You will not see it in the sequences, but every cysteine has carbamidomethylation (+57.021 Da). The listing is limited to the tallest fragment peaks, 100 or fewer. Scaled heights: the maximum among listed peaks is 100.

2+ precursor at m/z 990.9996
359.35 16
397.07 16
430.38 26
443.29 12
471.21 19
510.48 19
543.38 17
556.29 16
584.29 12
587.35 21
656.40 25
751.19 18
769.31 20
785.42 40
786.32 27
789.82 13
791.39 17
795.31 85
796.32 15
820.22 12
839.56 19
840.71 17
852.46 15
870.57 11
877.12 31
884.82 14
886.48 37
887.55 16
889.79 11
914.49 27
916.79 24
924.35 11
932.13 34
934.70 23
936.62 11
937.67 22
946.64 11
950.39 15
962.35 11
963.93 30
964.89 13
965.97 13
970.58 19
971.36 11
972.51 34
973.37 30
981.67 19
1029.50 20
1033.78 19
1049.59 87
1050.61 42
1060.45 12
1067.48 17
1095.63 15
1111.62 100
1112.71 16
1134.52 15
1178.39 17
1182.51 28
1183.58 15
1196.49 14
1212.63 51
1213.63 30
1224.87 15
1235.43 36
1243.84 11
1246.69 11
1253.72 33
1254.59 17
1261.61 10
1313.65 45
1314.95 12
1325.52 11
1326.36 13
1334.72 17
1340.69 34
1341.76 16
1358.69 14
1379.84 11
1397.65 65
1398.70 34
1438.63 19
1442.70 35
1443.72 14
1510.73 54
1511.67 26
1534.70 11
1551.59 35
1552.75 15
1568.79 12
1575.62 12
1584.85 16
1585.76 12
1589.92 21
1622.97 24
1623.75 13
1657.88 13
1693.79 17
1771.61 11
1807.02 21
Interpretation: VEYFETYYTELLAAIR (confidence 0.99)
PTMs: none
Molecular formula: C94H137N19O28
Precursor mass error: -1.7 ppm
Share of listed intensity explained: 33%
Cleavages seen: 12 of 15
Source protein: Beta-glucosidase (KP509_04G111300, A0A8T2V0L3)
Position in protein: 467-482
Observed mass: 1979.985 Da
Residues whose order the peaks leave open: V1-E2, I15-R16
Peak labels: {"y9": 1049.59, "y13++": 795.31, "y10": 1212.63, "y11": 1313.65, "y9 isotope": 1050.61, "y7": 785.42, "y8": 886.48, "y12": 1442.70, "b12": 1551.59, "y14++": 877.12, "y10 isotope": 1213.63, "y6": 656.40, "y13": 1589.92, "b6": 769.31, "b11": 1438.63, "b6-H2O": 751.19, "b9-H2O": 1178.39, "y5": 543.38, "b14": 1693.79, "y8 isotope": 887.55, "b12 isotope": 1552.75, "y12 isotope": 1443.72, "b9": 1196.49, "b10": 1325.52}

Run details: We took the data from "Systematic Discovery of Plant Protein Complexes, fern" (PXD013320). The biological source of the sample is Ceratopteris richardii. Experimental condition: run type: fraction series; material: frond extract; extract: native extract, size exclusion chromatography. Cleaved with trypsin. MS used: Orbitrap Fusion. Fragment m/z values are accurate only to about 0.5.